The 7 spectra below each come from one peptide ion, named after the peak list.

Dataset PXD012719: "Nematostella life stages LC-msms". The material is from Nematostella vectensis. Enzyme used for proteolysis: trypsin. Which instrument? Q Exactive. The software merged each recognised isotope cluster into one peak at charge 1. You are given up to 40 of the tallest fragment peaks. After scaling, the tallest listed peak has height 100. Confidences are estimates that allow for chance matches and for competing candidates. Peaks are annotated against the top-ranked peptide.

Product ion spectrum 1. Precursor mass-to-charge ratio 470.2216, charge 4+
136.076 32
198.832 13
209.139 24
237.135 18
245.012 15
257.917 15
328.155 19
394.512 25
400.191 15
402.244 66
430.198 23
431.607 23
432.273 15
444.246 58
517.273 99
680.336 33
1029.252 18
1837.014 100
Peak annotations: {"y3 +NIR": 402.24, "y4 +D": 517.27, "y5 +Y": 680.34, "b2 +HV": 237.14, "a2": 209.14, "imm. Y": 136.08}
Candidates, best first:
1. HVHGDHAKNDSYDNIR | fairly high, 90%

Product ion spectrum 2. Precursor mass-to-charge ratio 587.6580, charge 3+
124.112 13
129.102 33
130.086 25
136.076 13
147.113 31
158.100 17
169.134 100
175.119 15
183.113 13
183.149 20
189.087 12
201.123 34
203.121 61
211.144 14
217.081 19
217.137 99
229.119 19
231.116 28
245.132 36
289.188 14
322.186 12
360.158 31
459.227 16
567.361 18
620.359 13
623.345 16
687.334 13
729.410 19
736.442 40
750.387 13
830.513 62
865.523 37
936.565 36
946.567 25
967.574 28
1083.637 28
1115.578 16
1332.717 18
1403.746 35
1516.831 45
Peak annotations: {"y1 +K": 147.11, "y3 +AA": 289.19, "y8": 830.51, "y9 +H": 967.57, "y11^2 +MF": 623.35, "y12 +S": 1332.72, "y13 +A": 1403.75, "y14 +L": 1516.83, "b2 +IM": 245.13, "y1-H2O": 129.10, "y1-NH3": 130.09, "y2-NH3": 201.12, "a2": 217.14}
Candidates, best first:
1. IMLASMFHPLFAIAAK | high, 99%

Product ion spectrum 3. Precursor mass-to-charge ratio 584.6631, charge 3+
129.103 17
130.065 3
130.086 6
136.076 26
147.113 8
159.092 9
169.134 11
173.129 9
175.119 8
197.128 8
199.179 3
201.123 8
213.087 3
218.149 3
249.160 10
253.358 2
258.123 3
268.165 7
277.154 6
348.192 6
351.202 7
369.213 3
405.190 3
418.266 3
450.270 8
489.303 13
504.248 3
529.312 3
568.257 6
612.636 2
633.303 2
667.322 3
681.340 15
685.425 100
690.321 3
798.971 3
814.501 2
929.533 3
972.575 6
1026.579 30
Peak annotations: {"y1 +K": 147.11, "y2 +A": 218.15, "y4 +TV": 418.27, "y5 +A": 489.30, "y7 +PV": 685.43, "y10 +SSI": 972.58, "b2 +IY": 277.15, "b3 +A": 348.19, "b5 +WF": 681.34, "y1-H2O": 129.10, "y1-NH3": 130.09, "y2-NH3": 201.12, "a2": 249.16, "int(PV-CO)": 169.13, "int(PV)": 197.13, "int(AW)": 258.12, "int(PVA)": 268.17, "int(PVAT)": 369.21, "int(AWF)": 405.19, "int(YAWF)": 568.26, "imm. Y": 136.08, "imm. W": 159.09}
Candidates, best first:
1. IYAWFVSSIPVATVAK | high, 99%

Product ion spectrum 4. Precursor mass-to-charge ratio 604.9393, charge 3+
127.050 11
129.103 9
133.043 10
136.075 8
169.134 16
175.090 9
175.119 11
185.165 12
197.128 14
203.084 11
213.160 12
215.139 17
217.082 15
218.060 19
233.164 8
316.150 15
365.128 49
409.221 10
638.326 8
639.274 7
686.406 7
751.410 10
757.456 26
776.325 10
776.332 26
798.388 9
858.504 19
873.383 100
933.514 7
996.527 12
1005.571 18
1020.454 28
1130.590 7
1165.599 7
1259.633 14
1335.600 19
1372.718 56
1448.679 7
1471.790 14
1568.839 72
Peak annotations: {"y1 +R": 175.12, "y3 +FS": 409.22, "y5 +DD": 639.27, "y6 +H": 776.33, "y7 +P": 873.38, "y8 +F": 1020.45, "y11 +SEV": 1335.60, "y12 +I": 1448.68, "b2 +C(+57.02)G": 218.06, "b3 +F": 365.13, "a1": 133.04, "int(SE)": 217.08, "int(SEV)": 316.15}
Candidates, best first:
1. C(+57.02)GFISEVFPHDDFSR | high, 99%

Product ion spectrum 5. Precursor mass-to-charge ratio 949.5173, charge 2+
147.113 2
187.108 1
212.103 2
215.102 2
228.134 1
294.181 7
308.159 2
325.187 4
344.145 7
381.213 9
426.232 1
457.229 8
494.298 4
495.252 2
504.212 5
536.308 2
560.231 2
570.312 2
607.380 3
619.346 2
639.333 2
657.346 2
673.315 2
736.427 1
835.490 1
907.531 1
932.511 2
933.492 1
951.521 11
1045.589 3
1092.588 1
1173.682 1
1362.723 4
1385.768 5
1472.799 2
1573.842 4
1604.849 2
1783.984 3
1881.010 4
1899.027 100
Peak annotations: {"y1 +K": 147.11, "y2 +F": 294.18, "y4 +IE": 536.31, "y9": 1045.59, "y10 +K": 1173.68, "y12 +PD": 1385.77, "y13 +S": 1472.80, "y14 +T": 1573.84, "y16 +PI": 1783.98, "b2 +NP": 212.10, "b3 +I": 325.19, "b4 +T": 426.23, "b13": 1362.72, "b15 +IE": 1604.85, "b3-NH3": 308.16, "b5-H2O": 495.25}
Candidates, best first:
1. NPITSPDKPALLDIEFK | high, 99%

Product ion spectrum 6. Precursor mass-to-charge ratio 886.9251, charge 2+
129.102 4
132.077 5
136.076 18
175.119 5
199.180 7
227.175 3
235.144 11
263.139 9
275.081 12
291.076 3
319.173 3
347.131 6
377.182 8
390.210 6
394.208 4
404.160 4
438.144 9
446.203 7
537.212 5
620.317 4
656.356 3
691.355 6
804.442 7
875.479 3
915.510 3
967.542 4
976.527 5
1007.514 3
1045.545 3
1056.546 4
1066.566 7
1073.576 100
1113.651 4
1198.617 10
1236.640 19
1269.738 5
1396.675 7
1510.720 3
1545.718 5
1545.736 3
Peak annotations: {"y1 +R": 175.12, "y3 +SG": 319.17, "y4 +A": 390.21, "y6 +MV": 620.32, "y7 +A": 691.36, "y8 +L": 804.44, "y9 +A": 875.48, "y10 +T": 976.53, "y11 +P": 1073.58, "y12 +Y": 1236.64, "y13 +C(+57.02)": 1396.68, "y14 +N": 1510.72, "b2 +YV": 263.14, "b3 +N": 377.18, "b4 +C(+57.02)": 537.21, "y8-NH3^2": 394.21, "y11-NH3": 1056.55, "a2": 235.14, "int(NC(+57.02))": 275.08, "int(NC(+57.02)Y)": 438.14, "imm. Y": 136.08}
Candidates, best first:
1. YVNC(+57.02)YPTALAMVASGR | high, 99%

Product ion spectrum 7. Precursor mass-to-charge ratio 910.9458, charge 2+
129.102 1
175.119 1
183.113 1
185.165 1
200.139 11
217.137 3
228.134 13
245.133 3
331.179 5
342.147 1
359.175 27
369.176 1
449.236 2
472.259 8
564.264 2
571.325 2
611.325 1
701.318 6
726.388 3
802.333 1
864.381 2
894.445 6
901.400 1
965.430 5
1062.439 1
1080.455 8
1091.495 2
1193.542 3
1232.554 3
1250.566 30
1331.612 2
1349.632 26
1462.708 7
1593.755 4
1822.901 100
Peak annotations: {"y4": 449.24, "y5 +D": 564.26, "y6 +H": 701.32, "y7 +Y": 864.38, "y8 +T": 965.43, "y9 +D": 1080.46, "y10 +I": 1193.54, "y11 +G": 1250.57, "y12 +V": 1349.63, "y13 +I": 1462.71, "y14 +M": 1593.76, "b2 +NL": 228.13, "b3 +M": 359.18, "b4 +I": 472.26, "b5 +V": 571.33, "y1-H2O": 129.10, "y9-H2O": 1062.44, "y11-H2O": 1232.55, "y12-H2O": 1331.61, "b3-NH3": 342.15, "b6-NH3": 611.33, "a2": 200.14, "a3": 331.18, "int(LM-CO)": 217.14, "int(LM)": 245.13}
Candidates, best first:
1. NLMIVGIDTYHDSSQK | high, 99%